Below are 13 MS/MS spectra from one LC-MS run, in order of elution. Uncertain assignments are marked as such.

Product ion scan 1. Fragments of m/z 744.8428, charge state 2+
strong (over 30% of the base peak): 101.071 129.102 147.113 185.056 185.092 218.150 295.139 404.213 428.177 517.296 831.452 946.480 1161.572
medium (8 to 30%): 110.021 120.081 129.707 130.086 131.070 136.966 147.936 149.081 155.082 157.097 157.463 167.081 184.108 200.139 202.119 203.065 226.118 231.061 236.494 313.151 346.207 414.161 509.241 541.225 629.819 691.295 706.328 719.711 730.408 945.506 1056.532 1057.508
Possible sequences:
- DDPSQS(+27.99)TNVLGEAK	0.90
Calculated monoisotopic mass: 1487.6740 Da
Source protein: Immunoglobulin G-binding protein A (spa, P38507)
Residues: 131-144
Protein's organism: Staphylococcus aureus
Matched peaks:
- 101.071: Q immonium
- 129.102: y1-H2O
- 130.086: y1-NH3
- 147.113: y1
- 157.097: internal-PS-CO
- 167.081: internal-PS-H2O
- 185.092: internal-PS
- 200.139: y2-H2O
- 203.065: a2
- 218.150: y2
- 231.061: b2
- 295.139: internal-PSQ-H2O
- 313.151: internal-PSQ
- 404.213: y4
- 428.177: internal-DPSQ
- 517.296: y5
- 629.819: y12^2
- 730.408: y7
- 831.452: y8
- 946.480: y9
- 1056.532: y10-H2O
- 1057.508: y10-NH3
- 1161.572: y11

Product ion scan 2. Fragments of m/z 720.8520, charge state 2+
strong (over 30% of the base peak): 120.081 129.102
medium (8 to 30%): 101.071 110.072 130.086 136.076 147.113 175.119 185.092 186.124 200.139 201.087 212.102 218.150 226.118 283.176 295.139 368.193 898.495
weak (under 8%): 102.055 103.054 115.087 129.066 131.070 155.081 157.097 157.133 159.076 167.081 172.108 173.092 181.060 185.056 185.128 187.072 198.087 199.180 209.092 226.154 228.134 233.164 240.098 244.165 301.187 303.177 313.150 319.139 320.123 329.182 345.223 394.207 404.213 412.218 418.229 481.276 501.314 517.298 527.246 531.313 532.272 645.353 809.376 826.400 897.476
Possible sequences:
- DDPSQS(-18.01)ANLLAEAK	0.35
Matched peaks:
- 101.071: Q immonium
- 102.055: E immonium
- 129.102: y1-H2O
- 130.086: y1-NH3
- 147.113: y1
- 200.139: y2-H2O
- 218.150: y2
- 329.182: y3-H2O
- 418.229: y4
- 531.313: y5
- 898.495: y9

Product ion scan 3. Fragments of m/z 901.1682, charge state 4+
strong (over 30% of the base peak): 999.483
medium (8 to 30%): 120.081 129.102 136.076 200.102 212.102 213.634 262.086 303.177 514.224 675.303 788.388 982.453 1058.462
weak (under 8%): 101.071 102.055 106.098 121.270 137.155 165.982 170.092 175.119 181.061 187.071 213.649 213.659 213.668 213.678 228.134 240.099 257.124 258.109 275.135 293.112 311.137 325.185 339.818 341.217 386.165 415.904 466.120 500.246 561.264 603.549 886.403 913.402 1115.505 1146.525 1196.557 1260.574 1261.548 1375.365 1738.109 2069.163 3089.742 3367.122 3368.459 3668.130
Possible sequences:
- ADAQQN(+0.98)KFN(+0.98)KDQQSAFYEILNM(+15.99)PNLNEEQR	0.20
- ADAQQN(+0.98)KFNKDQQ(+0.98)SAFYEILNM(+15.99)PNLNEEQR	0.15
- ADAQQNKFNKDQQSAFYEILN(+0.98)M(+15.99)PNLNEEQR picked at isotope +1	0.10
- ADAQQN(+0.98)KFNKDQ(+0.98)QSAFYEILNM(+15.99)PNLNEEQR	0.10
Matched peaks for the first candidate:
- 101.071: Q immonium
- 102.055: E immonium
- 120.081: F immonium
- 136.076: Y immonium
- 175.119: y1
- 187.071: b2
- 200.102: internal-AQ
- 212.102: internal-PN
- 228.134: internal-LN
- 240.099: b3-H2O
- 257.124: internal-QQ
- 258.109: b3
- 262.086: internal-NM(+15.99)
- 293.112: internal-YE
- 303.177: y2
- 311.137: internal-FY
- 325.185: internal-PNL
- 341.217: internal-ILN
- 386.165: b4
- 500.246: y8^2
- 514.224: b5
- 561.264: y4
- 675.303: y5
- 788.388: y6
- 886.403: b8-H2O
- 982.453: y8-NH3
- 999.483: y8
- 1058.462: b18^2
- 1115.505: y27^3
- 1146.525: y9
- 1196.557: y10-CH4SO
- 1260.574: y10

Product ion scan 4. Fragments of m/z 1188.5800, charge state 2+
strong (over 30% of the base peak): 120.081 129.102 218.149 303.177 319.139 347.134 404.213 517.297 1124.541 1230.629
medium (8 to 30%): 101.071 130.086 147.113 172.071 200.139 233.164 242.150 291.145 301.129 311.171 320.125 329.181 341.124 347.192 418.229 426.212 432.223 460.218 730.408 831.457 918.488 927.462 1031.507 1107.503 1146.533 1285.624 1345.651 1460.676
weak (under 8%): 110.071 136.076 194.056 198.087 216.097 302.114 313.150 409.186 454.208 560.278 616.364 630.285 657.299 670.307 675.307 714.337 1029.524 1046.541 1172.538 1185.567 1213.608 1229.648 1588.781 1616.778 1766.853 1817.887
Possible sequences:
- NGFIQS(+27.99)LKDDPSQSTNVLGEAK	0.85
Calculated monoisotopic mass: 2375.1605 Da
Source protein: Immunoglobulin G-binding protein A (spa, P38507)
Residues: 123-144
Protein's organism: Staphylococcus aureus
Matched peaks:
- 101.071: Q immonium
- 120.081: F immonium
- 129.102: y1-H2O
- 130.086: y1-NH3
- 147.113: y1
- 172.071: b2
- 198.087: internal-SQ-H2O
- 200.139: y2-H2O
- 216.097: internal-SQ
- 218.149: y2
- 242.150: internal-IQ
- 291.145: a3
- 301.129: b3-H2O
- 302.114: b3-NH3
- 313.150: internal-PSQ
- 319.139: b3
- 329.181: y3-H2O
- 347.192: y3
- 404.213: y4
- 432.223: b4
- 517.297: y5
- 560.278: b5
- 616.364: y6
- 657.299: b6-H2O
- 675.307: b6
- 730.408: y7
- 831.457: y8
- 918.488: y9
- 1029.524: y19^2
- 1031.507: b9
- 1046.541: y10
- 1146.533: b10
- 1213.608: y12-NH3
- 1230.629: y12
- 1345.651: y13
- 1460.676: y14
- 1588.781: y15

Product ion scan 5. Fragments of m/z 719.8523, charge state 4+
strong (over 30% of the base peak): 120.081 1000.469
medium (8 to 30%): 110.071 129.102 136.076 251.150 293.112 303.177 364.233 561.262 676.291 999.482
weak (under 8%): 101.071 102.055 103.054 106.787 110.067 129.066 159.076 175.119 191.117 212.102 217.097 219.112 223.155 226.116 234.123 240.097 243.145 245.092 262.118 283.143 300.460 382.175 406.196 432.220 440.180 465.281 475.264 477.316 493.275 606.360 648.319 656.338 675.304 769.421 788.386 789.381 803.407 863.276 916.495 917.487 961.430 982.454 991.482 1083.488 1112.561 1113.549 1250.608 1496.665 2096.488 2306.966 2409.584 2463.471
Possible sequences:
- FNKEQQN(+0.98)AFYEILHLPN(+0.98)LNEEQR	0.30
- FNKEQQN(+0.98)AFYEILHLPNLN(+0.98)EEQR	0.20
- FNKEQQ(+0.98)NAFYEILHLPN(+0.98)LNEEQR	0.15
- FNKEQ(+0.98)QNAFYEILHLPN(+0.98)LNEEQR	0.10
Matched peaks for the first candidate:
- 101.071: Q immonium
- 102.055: E immonium
- 110.071: H immonium
- 120.081: F immonium
- 136.076: Y immonium
- 175.119: y1
- 191.117: internal-AF-CO
- 219.112: internal-AF
- 223.155: internal-LH-CO
- 234.123: a2
- 243.145: internal-NK
- 245.092: b2-NH3
- 251.150: internal-LH
- 262.118: b2
- 293.112: internal-YE
- 303.177: y2
- 364.233: internal-ILH
- 382.175: internal-AFY
- 406.196: internal-YEI
- 432.220: y3
- 440.180: internal-FYE
- 477.316: internal-ILHL
- 493.275: internal-EILH
- 561.262: y4
- 675.304: y5
- 788.386: y6
- 803.407: y13^2
- 961.430: b8
- 982.454: y8-H2O
- 1000.469: y8
- 1113.549: y9
- 1250.608: y10
- 1496.665: b12-NH3

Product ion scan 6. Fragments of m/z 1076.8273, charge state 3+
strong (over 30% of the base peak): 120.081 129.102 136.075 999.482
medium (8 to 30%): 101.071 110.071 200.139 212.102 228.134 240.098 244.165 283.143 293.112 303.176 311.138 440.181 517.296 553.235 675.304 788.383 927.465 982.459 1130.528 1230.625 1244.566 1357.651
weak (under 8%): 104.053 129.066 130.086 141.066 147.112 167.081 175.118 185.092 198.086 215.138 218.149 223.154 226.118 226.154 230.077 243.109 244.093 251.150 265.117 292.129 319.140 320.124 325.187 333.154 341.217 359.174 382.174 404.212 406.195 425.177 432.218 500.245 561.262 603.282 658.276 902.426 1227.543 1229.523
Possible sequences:
- DNNFNKEQQNAFYEILNM(+15.99)PNLNEEQR	0.90
Calculated monoisotopic mass: 3227.4578 Da
Source protein: Immunoglobulin G-binding protein A (spa, P38507)
Residues: 155-180
Protein's organism: Staphylococcus aureus
Matched peaks:
- 101.071: Q immonium
- 104.053: M immonium
- 120.081: F immonium
- 136.075: Y immonium
- 175.118: y1
- 230.077: b2
- 303.176: y2
- 325.187: internal-PNL
- 333.154: internal-NAF
- 341.217: internal-ILN
- 382.174: internal-AFY
- 406.195: internal-YEI
- 432.218: y3
- 440.181: internal-FYE
- 500.245: y8^2
- 561.262: y4
- 658.276: y5-NH3
- 675.304: y5
- 788.383: y6
- 902.426: y7
- 982.459: y8-NH3
- 999.482: y8

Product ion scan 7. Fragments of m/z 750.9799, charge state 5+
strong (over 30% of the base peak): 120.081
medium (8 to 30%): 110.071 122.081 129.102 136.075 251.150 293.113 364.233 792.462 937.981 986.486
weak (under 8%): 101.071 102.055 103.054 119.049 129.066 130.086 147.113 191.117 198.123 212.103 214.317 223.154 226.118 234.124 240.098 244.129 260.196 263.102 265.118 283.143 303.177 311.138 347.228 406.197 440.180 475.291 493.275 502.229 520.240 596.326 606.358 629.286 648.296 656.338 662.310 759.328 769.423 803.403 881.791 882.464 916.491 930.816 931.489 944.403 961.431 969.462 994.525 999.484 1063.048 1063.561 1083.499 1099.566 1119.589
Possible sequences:
- FN(+0.98)KEQQNAFYEILHLPNLTEEQRN(+0.98)GFIQSLK	0.90
Calculated monoisotopic mass: 3749.8689 Da
Source protein: Immunoglobulin G-binding protein A (spa, P38507)
Residues: 274-304
Protein's organism: Staphylococcus aureus
Matched peaks:
- 101.071: Q immonium
- 102.055: E immonium
- 110.071: H immonium
- 120.081: F immonium
- 129.102: y1-H2O
- 130.086: y1-NH3
- 136.075: Y immonium
- 147.113: y1
- 212.103: internal-PN
- 223.154: internal-LH-CO
- 244.129: internal-N(+0.98)K
- 251.150: internal-LH
- 260.196: y2
- 263.102: b2
- 265.118: internal-YE-CO
- 283.143: internal-FY-CO
- 293.113: internal-YE
- 311.138: internal-FY
- 347.228: y3
- 364.233: internal-ILH
- 406.197: internal-YEI
- 440.180: internal-FYE
- 475.291: y4
- 493.275: internal-EILH
- 502.229: b4-H2O
- 520.240: b4
- 596.326: y10^2
- 648.296: b5
- 759.328: b6-NH3
- 792.462: y7
- 881.791: y22^3
- 930.816: y23^3
- 937.981: y16^2
- 944.403: b8-NH3
- 961.431: b8
- 994.525: y17^2
- 1063.048: y18^2
- 1119.589: y19^2

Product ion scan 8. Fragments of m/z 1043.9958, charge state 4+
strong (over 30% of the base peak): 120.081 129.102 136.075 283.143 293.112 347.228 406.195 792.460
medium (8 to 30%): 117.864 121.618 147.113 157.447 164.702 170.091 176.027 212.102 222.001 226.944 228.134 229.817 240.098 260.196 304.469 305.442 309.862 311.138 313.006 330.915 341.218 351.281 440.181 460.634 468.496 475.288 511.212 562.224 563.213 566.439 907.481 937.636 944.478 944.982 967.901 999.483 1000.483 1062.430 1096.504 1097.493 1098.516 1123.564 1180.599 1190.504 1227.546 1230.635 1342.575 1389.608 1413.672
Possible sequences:
- ADNNFN(+0.98)KEQQNAFYEILNMPNLNEEQRN(+0.98)GFIQSLK	0.25
- ADN(+0.98)NFNKEQQNAFYEILNMPNLNEEQRN(+0.98)GFIQSLK	0.15
- ADNN(+0.98)FNKEQQNAFYEILNMPNLNEEQRN(+0.98)GFIQSLK	0.15
- ADNNFNKEQ(+0.98)QNAFYEILNMPNLNEEQRN(+0.98)GFIQSLK	0.15
Matched peaks for the first candidate:
- 120.081: F immonium
- 129.102: y1-H2O
- 136.075: Y immonium
- 147.113: y1
- 260.196: y2
- 341.218: internal-ILN
- 347.228: y3
- 406.195: internal-YEI
- 440.181: internal-FYE
- 475.288: y4
- 562.224: b5
- 792.460: y7
- 907.481: y8
- 944.478: y16^2
- 944.982: y16^2 isotope
- 1123.564: y19^2
- 1190.504: b10

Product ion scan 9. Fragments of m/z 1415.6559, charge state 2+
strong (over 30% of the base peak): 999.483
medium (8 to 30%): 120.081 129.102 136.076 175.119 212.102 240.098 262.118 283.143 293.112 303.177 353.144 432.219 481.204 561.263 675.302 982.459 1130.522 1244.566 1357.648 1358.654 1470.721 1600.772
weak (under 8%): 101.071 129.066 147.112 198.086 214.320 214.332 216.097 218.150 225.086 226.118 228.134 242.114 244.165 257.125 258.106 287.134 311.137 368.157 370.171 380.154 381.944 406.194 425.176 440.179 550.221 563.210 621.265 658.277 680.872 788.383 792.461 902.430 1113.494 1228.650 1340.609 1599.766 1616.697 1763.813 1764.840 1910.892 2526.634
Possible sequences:
- FNKDQ(+0.98)QSAFYEILNMPNLNEEQR picked at isotope +1	0.20
- FNKDQQ(+0.98)SAFYEILNMPNLNEEQR picked at isotope +1	0.20
Matched peaks for the first candidate:
- 101.071: Q immonium
- 120.081: F immonium
- 136.076: Y immonium
- 175.119: y1
- 198.086: internal-QS-H2O
- 212.102: internal-PN
- 216.097: internal-QS
- 228.134: internal-LN
- 258.106: internal-Q(+0.98)Q
- 262.118: b2
- 283.143: internal-FY-CO
- 287.134: internal-QSA
- 293.112: internal-YE
- 303.177: y2
- 311.137: internal-FY
- 406.194: internal-YEI
- 432.219: y3
- 440.179: internal-FYE
- 561.263: y4
- 658.277: y5-NH3
- 675.302: y5
- 788.383: y6
- 902.430: y7
- 982.459: y8-NH3
- 999.483: y8
- 1113.494: y9-NH3
- 1130.522: y9
- 1244.566: y10
- 1340.609: y11-NH3
- 1357.648: y11
- 1358.654: y11 isotope
- 1470.721: y12
- 1599.766: y13
- 1600.772: y13 isotope

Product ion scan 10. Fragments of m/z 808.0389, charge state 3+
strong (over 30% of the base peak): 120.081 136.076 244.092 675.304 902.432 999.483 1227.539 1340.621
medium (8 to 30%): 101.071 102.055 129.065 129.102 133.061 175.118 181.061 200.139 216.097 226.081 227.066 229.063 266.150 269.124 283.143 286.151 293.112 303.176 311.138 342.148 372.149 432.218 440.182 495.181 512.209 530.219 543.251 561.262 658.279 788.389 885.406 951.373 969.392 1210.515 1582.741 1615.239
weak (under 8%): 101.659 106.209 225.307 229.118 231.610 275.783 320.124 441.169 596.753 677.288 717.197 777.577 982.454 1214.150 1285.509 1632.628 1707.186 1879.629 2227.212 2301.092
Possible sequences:
- DQQSAFYEILN(-17.03)MPNLNEEQR	0.75
Matched peaks:
- 101.071: Q immonium
- 102.055: E immonium
- 120.081: F immonium
- 136.076: Y immonium
- 175.118: y1
- 216.097: a2
- 226.081: b2-H2O
- 227.066: b2-NH3
- 229.063: internal-N(-17.03)M
- 244.092: b2
- 283.143: internal-FY-CO
- 286.151: y2-NH3
- 293.112: internal-YE
- 303.176: y2
- 311.138: internal-FY
- 342.148: internal-LN(-17.03)M
- 372.149: b3
- 432.218: y3
- 440.182: internal-FYE
- 441.169: b4-H2O
- 512.209: b5-H2O
- 530.219: b5
- 543.251: y4-H2O
- 561.262: y4
- 658.279: y5-NH3
- 675.304: y5
- 677.288: b6
- 788.389: y6
- 885.406: y7-NH3
- 902.432: y7
- 951.373: b8-H2O
- 969.392: b8
- 982.454: y16^2
- 999.483: y8
- 1210.515: y10-NH3
- 1227.539: y10
- 1340.621: y11
- 1582.741: y13

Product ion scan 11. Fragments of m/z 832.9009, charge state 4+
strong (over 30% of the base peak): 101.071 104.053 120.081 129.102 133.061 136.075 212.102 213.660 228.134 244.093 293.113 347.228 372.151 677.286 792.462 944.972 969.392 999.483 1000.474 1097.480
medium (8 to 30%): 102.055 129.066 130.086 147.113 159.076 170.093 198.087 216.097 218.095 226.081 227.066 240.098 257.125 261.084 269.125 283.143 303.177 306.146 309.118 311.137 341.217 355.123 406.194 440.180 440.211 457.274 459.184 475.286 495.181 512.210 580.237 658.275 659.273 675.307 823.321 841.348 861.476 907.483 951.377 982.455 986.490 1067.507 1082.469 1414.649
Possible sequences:
- DQQSAFYEILNMPN(+0.98)LNEEQRN(+0.98)GFIQSLK	0.35
- DQQSAFYEILNMPNLN(+0.98)EEQRN(+0.98)GFIQSLK	0.30
- DQQSAFYEILNMPNLNEEQ(+0.98)RN(+0.98)GFIQSLK	0.15
Matched peaks for the first candidate:
- 101.071: Q immonium
- 102.055: E immonium
- 104.053: M immonium
- 120.081: F immonium
- 129.102: y1-H2O
- 130.086: y1-NH3
- 136.075: Y immonium
- 147.113: y1
- 159.076: internal-SA
- 216.097: a2
- 226.081: b2-H2O
- 227.066: b2-NH3
- 228.134: internal-LN
- 244.093: b2
- 257.125: internal-QQ
- 283.143: internal-FY-CO
- 293.113: internal-YE
- 306.146: internal-SAF
- 311.137: internal-FY
- 341.217: internal-ILN
- 347.228: y3
- 355.123: b3-NH3
- 372.151: b3
- 406.194: internal-YEI
- 440.180: internal-FYE
- 440.211: internal-PN(+0.98)LN
- 457.274: y4-H2O
- 459.184: b4
- 475.286: y4
- 512.210: b5-H2O
- 659.273: b6-H2O
- 677.286: b6
- 792.462: y7
- 823.321: b7-NH3
- 907.483: y8
- 944.972: y16^2
- 951.377: b8-H2O
- 969.392: b8
- 986.490: y25^3
- 1067.507: y18^2
- 1082.469: b9

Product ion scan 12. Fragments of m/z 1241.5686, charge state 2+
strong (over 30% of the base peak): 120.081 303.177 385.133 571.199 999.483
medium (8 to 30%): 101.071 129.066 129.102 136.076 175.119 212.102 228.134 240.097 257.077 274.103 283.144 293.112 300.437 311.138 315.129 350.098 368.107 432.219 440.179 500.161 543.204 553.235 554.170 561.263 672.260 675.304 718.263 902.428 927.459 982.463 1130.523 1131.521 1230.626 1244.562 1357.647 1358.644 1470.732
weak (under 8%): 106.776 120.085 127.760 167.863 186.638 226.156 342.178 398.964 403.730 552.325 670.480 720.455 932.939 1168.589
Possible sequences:
- EQQ(+0.98)NAFYEILNMPNLNEEQR picked at isotope +1	0.65
- EQQ(+0.98)N(+0.98)AFYEILNMPNLNEEQR	0.15
- EQ(+0.98)QNAFYEILNMPNLNEEQR picked at isotope +1	0.05
Source protein: Immunoglobulin G-binding protein A (spa, P38507)
Residues: 161-180
Protein's organism: Staphylococcus aureus
Matched peaks for the first candidate:
- 101.071: Q immonium
- 120.081: F immonium
- 136.076: Y immonium
- 175.119: y1
- 240.097: b2-H2O
- 303.177: y2
- 315.129: internal-Q(+0.98)NA
- 342.178: internal-NLN
- 432.219: y3
- 440.179: internal-FYE
- 561.263: y4
- 675.304: y5
- 902.428: y7
- 982.463: y8-NH3
- 999.483: y8
- 1130.523: y9
- 1131.521: y9 isotope
- 1244.562: y10
- 1357.647: y11
- 1358.644: y11 isotope
- 1470.732: y12

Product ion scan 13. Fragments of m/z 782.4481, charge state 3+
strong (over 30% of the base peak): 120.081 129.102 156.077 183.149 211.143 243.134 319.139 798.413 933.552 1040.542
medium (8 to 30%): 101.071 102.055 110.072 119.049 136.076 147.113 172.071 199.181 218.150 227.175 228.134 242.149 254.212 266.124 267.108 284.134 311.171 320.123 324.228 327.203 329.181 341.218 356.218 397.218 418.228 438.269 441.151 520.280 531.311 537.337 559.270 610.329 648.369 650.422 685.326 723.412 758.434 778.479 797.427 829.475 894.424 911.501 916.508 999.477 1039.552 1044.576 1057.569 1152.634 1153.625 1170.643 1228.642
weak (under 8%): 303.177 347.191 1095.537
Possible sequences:
- QPEHPLILELLEPLLNVIQH	0.90
Calculated monoisotopic mass: 2344.3155 Da
Source protein: Myb-binding protein 1A (Mybbp1a, Q7TPV4)
Residues: 838-857
Protein's organism: Mus musculus
Matched peaks:
- 101.071: a1
- 102.055: E immonium
- 110.072: H immonium
- 156.077: y1
- 266.124: y2-H2O
- 267.108: y2-NH3
- 284.134: y2
- 324.228: internal-PLI
- 327.203: internal-LNV
- 341.218: internal-LLN
- 356.218: internal-ILE
- 397.218: y3
- 438.269: internal-PLLN
- 520.280: b9-H2O^2
- 537.337: internal-PLLNV
- 610.329: y5
- 650.422: internal-PLLNVI
- 685.326: b6-NH3
- 723.412: y6
- 797.427: b7-H2O
- 798.413: b7-NH3
- 911.501: b8-NH3
- 933.552: y8
- 1039.552: b9-H2O
- 1040.542: b9-NH3
- 1044.576: y9-H2O
- 1057.569: b9
- 1152.634: b10-H2O
- 1153.625: b10-NH3
- 1170.643: b10

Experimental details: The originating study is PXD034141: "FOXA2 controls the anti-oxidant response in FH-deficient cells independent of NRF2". Sample from Mus musculus. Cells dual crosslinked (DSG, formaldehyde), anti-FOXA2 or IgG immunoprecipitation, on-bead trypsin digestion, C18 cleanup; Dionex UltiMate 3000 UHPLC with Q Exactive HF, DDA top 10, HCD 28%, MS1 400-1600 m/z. Conditions of this sample: strain: Fh1-/- clone 1 cell line; material: cells; genotype: Fh1 knockout; treatment: normal IgG pull-down; time: 48 hours culture; extract: RIME immunoprecipitation, on-bead tryptic digest. The digesting enzyme was trypsin. For these measurements the instrument was Q Exactive HF and fragmentation was done by HCD.